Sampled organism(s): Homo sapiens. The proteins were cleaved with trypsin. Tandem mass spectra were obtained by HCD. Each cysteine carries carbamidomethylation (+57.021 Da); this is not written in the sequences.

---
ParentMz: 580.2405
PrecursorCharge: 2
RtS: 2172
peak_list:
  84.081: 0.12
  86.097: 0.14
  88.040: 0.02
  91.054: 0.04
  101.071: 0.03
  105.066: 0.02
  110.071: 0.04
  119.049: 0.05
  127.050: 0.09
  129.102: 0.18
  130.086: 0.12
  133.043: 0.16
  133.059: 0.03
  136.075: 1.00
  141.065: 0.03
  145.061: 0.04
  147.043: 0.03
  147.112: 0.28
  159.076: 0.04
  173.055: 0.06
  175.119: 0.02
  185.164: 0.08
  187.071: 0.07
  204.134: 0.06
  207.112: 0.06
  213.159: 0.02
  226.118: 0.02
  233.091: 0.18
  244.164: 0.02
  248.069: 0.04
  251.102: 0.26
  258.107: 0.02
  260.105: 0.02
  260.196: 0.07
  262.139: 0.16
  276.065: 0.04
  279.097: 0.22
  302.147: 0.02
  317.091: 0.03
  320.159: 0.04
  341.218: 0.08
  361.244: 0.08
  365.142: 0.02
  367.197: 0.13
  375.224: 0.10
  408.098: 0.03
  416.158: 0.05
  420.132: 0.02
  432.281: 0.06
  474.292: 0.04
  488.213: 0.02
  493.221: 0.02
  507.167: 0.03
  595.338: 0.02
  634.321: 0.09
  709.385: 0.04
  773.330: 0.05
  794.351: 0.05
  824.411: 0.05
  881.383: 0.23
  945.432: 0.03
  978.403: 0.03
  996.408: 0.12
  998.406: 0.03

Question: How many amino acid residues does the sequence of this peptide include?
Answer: Length: 9 residues.

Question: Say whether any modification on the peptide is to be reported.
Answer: Nope.

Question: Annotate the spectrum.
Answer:
| m/z | ion |
|---|---|
| 147.112 | y_1 +K |
| 262.139 | y_2 +D |
| 375.224 | y_3 +I |
| 474.292 | y_4 +V |
| 634.321 | y_5 +C |
| 794.351 | y_6 +C |
| 881.383 | y_7 +S |
| 996.408 | y_8 +D |
| 279.097 | b_2 +YD |
| 129.102 | y_1-18 |
| 130.086 | y_1-17 |
| 978.403 | y_8-18 |
| 251.102 | a_2 |
| 185.164 | internal VI-28 |
| 213.159 | internal VI |
| 248.069 | internal SC |
| 260.105 | internal CV |
| 408.098 | internal SCC |
| 420.132 | internal CCV |
| 488.213 | internal CVID |
| 507.167 | internal SCCV |
| 84.081 | immonium K-17 |
| 86.097 | immonium L/I |
| 88.040 | immonium D |
| 133.043 | immonium C(cam) |
| 136.075 | immonium Y |

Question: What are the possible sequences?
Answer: {"YDSCCVIDK": 0.99}

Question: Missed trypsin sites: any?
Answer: Missed sites: 0.